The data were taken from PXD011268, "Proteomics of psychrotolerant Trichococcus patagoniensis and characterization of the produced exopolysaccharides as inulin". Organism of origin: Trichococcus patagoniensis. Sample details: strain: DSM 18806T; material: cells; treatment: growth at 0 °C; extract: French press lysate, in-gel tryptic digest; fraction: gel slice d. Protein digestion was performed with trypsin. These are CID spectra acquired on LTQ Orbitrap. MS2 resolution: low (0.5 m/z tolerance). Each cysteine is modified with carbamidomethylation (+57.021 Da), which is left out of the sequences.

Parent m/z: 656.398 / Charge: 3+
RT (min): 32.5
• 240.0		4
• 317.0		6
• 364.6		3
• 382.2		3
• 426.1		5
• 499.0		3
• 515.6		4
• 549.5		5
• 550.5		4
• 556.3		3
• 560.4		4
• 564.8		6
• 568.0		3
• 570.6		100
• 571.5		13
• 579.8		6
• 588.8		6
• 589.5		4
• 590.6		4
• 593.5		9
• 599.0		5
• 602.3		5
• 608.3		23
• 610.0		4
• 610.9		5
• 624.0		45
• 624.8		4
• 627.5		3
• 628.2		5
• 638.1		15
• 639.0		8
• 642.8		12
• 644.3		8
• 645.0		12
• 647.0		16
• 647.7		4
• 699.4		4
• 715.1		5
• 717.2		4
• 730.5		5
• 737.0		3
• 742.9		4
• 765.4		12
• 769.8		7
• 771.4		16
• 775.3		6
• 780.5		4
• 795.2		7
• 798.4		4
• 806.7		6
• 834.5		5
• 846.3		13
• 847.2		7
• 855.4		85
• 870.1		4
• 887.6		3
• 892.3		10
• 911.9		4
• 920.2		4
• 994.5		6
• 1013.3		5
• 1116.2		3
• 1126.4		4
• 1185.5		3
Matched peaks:
426.1 → b5
570.6 → b13^2+
593.5 → y11^2+
642.8 → y12^2+
742.9 → y14^2+
765.4 → b9-NH3
771.4 → y15^2+
855.4 → y17^2+
Peptide call: GSLPAGTVVGDGKIKLSLVR
ID confidence: confident
Modified residues: none | Elemental formula: C87H155N25O26 | Calculated monoisotopic mass: 1966.1575 Da | Cleavages seen: 6 of 19 | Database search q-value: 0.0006 | Protein's organism: Trichococcus patagoniensis | Observed mass: 1966.172 Da | Order not shown by the fragments: G1-L3, P4-A5, T7-V8, G10-K13, I14-R20